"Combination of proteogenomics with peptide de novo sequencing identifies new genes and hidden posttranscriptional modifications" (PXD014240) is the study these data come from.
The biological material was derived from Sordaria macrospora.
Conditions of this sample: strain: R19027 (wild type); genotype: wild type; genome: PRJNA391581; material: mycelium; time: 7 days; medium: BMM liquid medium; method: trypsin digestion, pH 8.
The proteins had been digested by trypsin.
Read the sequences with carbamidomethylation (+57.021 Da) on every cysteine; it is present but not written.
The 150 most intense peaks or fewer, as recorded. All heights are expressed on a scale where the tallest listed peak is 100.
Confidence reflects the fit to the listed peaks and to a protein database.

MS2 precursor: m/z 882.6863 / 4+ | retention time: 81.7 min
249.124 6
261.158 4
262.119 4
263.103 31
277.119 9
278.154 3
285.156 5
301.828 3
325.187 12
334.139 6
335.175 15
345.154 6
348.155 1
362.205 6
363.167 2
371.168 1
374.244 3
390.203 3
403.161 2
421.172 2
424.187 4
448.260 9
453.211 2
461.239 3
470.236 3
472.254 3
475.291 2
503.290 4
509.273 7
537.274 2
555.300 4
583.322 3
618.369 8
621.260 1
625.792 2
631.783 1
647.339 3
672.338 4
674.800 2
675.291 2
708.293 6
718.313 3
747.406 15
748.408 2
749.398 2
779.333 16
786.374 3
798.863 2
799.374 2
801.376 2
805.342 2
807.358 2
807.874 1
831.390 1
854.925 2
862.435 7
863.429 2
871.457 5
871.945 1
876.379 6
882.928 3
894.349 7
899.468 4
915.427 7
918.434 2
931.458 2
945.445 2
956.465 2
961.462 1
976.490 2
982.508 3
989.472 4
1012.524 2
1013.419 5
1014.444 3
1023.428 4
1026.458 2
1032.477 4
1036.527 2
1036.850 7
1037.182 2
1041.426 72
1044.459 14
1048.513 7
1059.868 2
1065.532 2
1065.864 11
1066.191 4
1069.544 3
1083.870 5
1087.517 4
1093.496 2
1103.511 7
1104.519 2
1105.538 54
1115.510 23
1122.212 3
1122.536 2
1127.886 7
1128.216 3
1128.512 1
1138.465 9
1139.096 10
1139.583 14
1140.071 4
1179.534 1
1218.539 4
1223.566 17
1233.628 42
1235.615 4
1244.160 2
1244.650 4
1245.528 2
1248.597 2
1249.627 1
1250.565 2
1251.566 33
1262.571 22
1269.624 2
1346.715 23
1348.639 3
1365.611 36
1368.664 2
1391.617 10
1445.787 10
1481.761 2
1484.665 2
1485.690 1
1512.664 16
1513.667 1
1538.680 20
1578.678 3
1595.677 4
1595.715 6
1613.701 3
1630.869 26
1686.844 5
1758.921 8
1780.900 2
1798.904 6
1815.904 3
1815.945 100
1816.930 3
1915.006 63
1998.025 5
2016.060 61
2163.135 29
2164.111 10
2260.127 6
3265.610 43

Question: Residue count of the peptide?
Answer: A total of 32 residues.

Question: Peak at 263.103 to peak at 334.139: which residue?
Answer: The gap amounts to 71.036; the matching residue is alanine (A) at residue mass 71.037.

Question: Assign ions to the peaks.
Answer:
1815.95,y17
1041.43,b9
1915.01,y18
2016.06,y19
1105.54,y10
3265.61,y30
1233.63,y11
1365.61,b12
1251.57,b11
263.10,b2
2163.14,y20
1630.87,y15
1346.72,y12
1223.57,a11
1512.66,b13
335.18,y3
747.41,y7
325.19,int(PLN)
1139.10,y21^2
1445.79,y13
448.26,y4
1758.92,y16
618.37,y6
862.44,y8
1048.51,y9
1127.89,b31^3
2260.13,y21-NH3
334.14,b3
345.15,int(NFT-H2O)
249.12,int(FT)
1798.90,y17-NH3
1595.72,b14-H2O
871.46,y16-NH3^2
285.16,int(VGQ)
899.47,y17-H2O^2
1087.52,y10-H2O
262.12,int(NF)
1023.43,b9-H2O
1128.22,b31^3 13C
472.25,int(PLNF)
278.15,y2
807.36,b14^2
1065.53,y29^3
1036.53,y28^3
748.41,y7 13C
421.17,b4
674.80,b12-NH3^2
798.86,b14-NH3^2
363.17,int(NFT)
1244.16,y23^2
403.16,b4-H2O
371.17,int(GQGQ)
1513.67,b13 13C

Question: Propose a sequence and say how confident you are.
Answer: FDASYDRGEPLNFTVGQGQVIKGWDEGLLGMK (almost certain, 99%)
Looks chimeric with: LIFEFAENEYFTNK/2 at m/z 882.93, with y2 261.16, y3 362.21, b3 374.24, b4 503.29, y4 509.27, y5 672.34, y6 801.38, y7 915.43, y8 1044.46, y10 1262.57, y11 1391.62, y12 1538.68